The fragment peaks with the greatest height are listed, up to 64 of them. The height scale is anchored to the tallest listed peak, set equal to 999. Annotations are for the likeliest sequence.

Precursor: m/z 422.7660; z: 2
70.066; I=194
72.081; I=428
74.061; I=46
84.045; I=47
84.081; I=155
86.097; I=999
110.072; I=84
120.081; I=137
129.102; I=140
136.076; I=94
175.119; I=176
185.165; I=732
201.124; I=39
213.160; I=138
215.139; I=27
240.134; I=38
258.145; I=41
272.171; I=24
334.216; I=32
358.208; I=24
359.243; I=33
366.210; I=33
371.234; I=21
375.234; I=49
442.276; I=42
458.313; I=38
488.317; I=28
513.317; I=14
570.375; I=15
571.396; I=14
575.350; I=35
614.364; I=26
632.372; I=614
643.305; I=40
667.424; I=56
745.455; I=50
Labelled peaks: 86.10: imm(L/I), 185.17: a2, 632.37: y6, 72.08: imm(V), 175.12: y1, 213.16: b2, 745.46: y7, 375.23: y3, 258.15: int IGS, 201.12: int SI, 240.13: int IGS-H2O, 575.35: y5, 488.32: y4, 614.36: y6-H2O, 358.21: y3-NH3
Peptide candidates: {"VIGSIISR": 0.99}
Modifications: none | Error: -0.4 ppm | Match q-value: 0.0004 | Observed mass: 843.517 Da | Order not fixed by the main ion series: I6-S7

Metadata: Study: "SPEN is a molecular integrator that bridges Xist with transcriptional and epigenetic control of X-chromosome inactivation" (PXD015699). The biological material was derived from Mus musculus. Experimental condition: material: nuclear extract; extract: GFP-trap immunoprecipitate. Proteins were digested with trypsin. How were the spectra acquired? On Q Exactive HF-X, using HCD.